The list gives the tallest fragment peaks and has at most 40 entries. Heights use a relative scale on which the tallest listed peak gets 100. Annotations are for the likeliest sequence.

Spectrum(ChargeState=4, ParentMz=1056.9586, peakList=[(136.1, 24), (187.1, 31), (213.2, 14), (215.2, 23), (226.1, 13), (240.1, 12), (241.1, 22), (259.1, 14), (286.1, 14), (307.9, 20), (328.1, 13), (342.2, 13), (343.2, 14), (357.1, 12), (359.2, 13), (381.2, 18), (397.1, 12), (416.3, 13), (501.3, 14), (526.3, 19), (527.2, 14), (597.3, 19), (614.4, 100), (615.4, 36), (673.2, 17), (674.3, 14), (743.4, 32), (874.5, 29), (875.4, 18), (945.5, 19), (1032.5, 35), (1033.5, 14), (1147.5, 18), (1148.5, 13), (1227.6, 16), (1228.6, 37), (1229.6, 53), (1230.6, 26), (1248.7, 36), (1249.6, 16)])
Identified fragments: nothing assigned
Peptide call: no reliable match
Neutral mass: 4223.805 Da

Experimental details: Derived from Mus musculus. Acquisition was done on Orbitrap Fusion Lumos. Fragments were measured at unit resolution, so match them within 0.5 m/z.